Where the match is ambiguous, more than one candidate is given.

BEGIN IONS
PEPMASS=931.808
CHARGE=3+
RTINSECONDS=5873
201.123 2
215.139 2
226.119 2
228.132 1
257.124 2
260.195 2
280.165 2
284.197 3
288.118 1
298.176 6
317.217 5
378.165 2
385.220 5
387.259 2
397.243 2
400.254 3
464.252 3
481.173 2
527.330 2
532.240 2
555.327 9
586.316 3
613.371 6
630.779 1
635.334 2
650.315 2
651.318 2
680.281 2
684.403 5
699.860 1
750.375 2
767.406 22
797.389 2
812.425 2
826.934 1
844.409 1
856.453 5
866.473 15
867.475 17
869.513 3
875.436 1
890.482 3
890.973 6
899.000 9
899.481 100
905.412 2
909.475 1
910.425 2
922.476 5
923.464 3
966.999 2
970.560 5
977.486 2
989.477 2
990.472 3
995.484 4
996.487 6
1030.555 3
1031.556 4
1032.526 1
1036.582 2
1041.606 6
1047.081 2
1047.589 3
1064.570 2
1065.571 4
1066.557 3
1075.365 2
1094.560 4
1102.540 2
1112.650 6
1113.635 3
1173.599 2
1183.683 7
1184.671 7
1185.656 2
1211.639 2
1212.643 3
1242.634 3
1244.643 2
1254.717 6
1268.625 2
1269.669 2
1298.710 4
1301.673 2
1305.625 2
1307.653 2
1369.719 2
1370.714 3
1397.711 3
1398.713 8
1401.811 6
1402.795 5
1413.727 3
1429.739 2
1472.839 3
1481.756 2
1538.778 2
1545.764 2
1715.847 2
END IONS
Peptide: LAVYDTAEGGGTDAAFAAAATK(+57.02)APVIER (0.40); alternatively something unlisted (0.60)
Peak identities: {"284.197": "b3", "613.371": "y5", "684.403": "y6", "869.513": "y7", "970.560": "y8", "1041.606": "y9", "1112.650": "y10", "1183.683": "y11", "1254.717": "y12", "1401.811": "y13", "1472.839": "y14"}

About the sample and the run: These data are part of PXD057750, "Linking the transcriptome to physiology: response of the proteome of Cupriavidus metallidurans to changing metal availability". Species sampled: Cupriavidus metallidurans CH34. Ultrasonication, ultracentrifugation into soluble and membrane fractions, SP3 digestion with trypsin/Lys-C, C18 cleanup; 180 min nanoLC gradient, Orbitrap Exploris 480 with FAIMS, label-free. Experimental condition: medium: Tris-buffered mineral salt medium with sodium gluconate. Proteins were digested with trypsin. How were the spectra acquired? On Orbitrap Exploris 480, using HCD.